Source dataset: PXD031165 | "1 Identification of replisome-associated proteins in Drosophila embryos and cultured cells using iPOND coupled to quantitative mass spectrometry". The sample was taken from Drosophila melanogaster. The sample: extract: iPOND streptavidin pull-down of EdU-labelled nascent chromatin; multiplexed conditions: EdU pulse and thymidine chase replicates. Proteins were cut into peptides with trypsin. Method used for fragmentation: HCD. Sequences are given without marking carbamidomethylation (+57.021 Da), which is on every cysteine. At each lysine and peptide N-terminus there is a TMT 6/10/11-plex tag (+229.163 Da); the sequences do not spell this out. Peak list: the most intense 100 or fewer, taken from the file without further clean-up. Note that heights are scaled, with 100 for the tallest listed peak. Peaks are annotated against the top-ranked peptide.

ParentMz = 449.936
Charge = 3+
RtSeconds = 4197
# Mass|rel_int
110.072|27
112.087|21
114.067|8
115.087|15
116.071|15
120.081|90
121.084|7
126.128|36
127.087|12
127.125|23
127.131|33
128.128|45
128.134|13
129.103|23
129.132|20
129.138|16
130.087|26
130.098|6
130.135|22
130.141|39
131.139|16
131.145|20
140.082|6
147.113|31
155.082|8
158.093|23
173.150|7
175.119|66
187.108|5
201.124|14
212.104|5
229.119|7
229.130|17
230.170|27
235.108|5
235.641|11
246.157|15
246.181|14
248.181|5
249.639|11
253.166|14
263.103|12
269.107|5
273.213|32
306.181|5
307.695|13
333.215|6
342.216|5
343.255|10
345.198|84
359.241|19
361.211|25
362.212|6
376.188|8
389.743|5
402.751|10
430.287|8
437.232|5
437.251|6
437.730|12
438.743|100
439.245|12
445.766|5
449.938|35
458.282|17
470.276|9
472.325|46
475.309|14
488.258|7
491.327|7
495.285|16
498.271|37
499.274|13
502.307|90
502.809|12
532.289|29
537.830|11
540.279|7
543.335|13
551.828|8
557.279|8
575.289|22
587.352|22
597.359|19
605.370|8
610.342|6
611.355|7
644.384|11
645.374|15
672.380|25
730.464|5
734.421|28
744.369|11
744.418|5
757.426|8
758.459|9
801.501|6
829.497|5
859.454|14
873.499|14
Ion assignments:
175.119	y1
246.157	y2
359.241	y3
472.325	y4
587.352	y5
734.421	y6
445.766	y7++
502.307	y8++
345.198	b1
458.282	b2
307.695	b3++
438.743	b5++
495.285	b6++
551.828	b7++
158.093	y1-NH3
229.130	y2-NH3
342.216	y3-NH3
873.499	y7-NH3
437.251	y7-NH3++
597.359	b3-NH3
859.454	b5-NH3
430.287	a2
449.938	prec+++
201.124	int. DL-CO
229.119	int. DL
235.108	int. FD-CO
263.103	int. FD
376.188	int. FDL
532.289	int. IRFD
112.087	immonium R-NH3
120.081	immonium F
230.170	cleaved tag
126.128	reporter
127.125	reporter
127.131	reporter
128.128	reporter
128.134	reporter
129.132	reporter
129.138	reporter
130.135	reporter
130.141	reporter
131.139	reporter
131.145	reporter
121.084	immonium F 13C
439.245	b5++ 13C
502.809	y8++ 13C
Possible peptides: {"DIRFDLLAR": "almost certain, 99%"}
Modified residues: only the fixed ones
Molecular formula: C58[13C]4H103N16[15N]O16
Monoisotopic mass: 1346.7873 Da
Matched intensity: 65%
Cleavages seen: 8 of 8
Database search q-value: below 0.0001
Source protein: 26S proteasome regulatory subunit 7 (Rpt1, Q7KMQ0)
Protein's organism: Drosophila melanogaster